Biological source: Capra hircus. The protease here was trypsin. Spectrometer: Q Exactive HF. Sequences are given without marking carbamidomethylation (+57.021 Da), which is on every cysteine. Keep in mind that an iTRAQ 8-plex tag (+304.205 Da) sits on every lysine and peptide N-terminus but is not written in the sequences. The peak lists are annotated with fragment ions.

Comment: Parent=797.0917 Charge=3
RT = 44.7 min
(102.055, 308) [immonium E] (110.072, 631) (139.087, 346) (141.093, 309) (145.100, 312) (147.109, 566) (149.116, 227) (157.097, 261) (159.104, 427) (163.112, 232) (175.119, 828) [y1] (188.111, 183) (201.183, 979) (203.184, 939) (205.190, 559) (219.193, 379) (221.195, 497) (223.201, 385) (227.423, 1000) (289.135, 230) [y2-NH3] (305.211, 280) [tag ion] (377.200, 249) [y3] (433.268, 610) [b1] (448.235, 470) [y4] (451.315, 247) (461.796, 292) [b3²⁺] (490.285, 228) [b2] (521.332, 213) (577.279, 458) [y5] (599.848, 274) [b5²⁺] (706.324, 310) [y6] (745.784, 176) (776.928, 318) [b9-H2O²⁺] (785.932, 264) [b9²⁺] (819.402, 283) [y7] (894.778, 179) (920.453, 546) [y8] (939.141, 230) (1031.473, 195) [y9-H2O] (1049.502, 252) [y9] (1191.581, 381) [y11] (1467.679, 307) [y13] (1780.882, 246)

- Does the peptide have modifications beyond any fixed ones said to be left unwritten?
  No modifications to list.

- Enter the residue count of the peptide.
  It has 16 residues.

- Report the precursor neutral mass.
  Taking the proton mass 1.00728 off the m/z and then multiplying by 3 gives 2388.253 Da.

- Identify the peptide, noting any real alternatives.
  {"QGKFEAAETLEEAAMR": "99%"}

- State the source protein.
  Kinesin light chain (A0A8C2SDA3), residues 489 to 504; the same sequence is also encoded elsewhere (other genes: 8).

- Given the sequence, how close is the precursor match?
  From the calculated m/z, 797.0929, an error of -1.5 ppm follows.

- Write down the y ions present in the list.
  y1, y3, y4, y5, y6, y7, y8, y9, y11 and y13.